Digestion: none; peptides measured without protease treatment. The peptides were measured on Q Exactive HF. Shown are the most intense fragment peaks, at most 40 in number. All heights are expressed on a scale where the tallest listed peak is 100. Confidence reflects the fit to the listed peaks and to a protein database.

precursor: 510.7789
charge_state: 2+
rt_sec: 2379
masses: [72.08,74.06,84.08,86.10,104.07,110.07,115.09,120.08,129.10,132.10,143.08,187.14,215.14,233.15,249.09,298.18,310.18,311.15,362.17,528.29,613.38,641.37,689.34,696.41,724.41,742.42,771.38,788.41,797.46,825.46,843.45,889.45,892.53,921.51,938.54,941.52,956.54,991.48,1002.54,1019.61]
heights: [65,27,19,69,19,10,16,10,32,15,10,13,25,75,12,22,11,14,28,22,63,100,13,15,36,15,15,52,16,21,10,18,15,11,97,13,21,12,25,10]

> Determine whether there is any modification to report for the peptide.
Yes: oxidation on M7.

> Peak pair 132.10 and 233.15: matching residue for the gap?
Gap of 101.05 observed, consistent with residue mass 101.05 for threonine (T).

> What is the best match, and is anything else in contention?
VARSNIM[+15.9949]TL (good); alternatively DRQKIM[+15.9949]TI (speculative)
The evidence is split between these peptides.

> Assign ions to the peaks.
immonium V 72.08, immonium T 74.06, immonium L/I 86.10, y(1) 132.10, y(2)-H2O 215.14, y(2) 233.15, int(M[+15.9949]T) 249.09, y(3)-H2O 362.17, b(5) 528.29, a(6) 613.38, b(6) 641.37, b(7)-CH4SO 724.41, b(7)-NH3 771.38, b(7) 788.41, b(8)-CH4SO 825.46, b(8) 889.45

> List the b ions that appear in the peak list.
b5, b6, b7 and b8.